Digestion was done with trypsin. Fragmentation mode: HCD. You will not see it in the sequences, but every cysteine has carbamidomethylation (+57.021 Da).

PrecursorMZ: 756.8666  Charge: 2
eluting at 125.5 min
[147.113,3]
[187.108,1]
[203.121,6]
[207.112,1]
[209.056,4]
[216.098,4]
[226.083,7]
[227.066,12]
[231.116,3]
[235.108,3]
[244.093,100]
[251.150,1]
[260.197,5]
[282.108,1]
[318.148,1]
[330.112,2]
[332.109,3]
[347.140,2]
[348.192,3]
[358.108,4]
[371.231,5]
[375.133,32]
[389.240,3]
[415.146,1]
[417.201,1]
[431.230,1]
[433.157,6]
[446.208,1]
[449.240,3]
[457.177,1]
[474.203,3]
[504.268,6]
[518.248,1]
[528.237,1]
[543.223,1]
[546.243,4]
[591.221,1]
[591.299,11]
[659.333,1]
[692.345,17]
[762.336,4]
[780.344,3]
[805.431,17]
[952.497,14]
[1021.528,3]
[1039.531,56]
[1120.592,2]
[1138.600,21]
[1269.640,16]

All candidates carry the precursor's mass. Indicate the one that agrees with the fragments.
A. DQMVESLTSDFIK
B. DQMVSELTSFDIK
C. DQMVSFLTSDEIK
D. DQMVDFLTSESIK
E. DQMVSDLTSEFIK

Candidate C. Totals of matched b and y ions: 8 for A, 9 for B, 14 for C, 8 for D and 9 for E.

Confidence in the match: high, 99%
Fragment matches:
ion	m/z
y1	147.113
int VS	187.108
int MV-CO	203.121
int SF-CO	207.112
a2	216.098
b2-H2O	226.083
b2-NH3	227.066
int MV	231.116
int SF	235.108
b2	244.093
y2	260.197
int MVS	318.148
int SDE	332.109
a3	347.140
int SFL	348.192
b3-NH3	358.108
y3-H2O	371.231
b3	375.133
y3	389.240
int LTSD	417.201
int TSDE	433.157
a4	446.208
int SFLT	449.240
b4-NH3	457.177
b4	474.203
y4	504.268
b5-H2O	543.223
y5	591.299
y6	692.345
y7	805.431
y8	952.497
y9-H2O	1021.528
y9	1039.531
y10-H2O	1120.592
y10	1138.600
y11	1269.640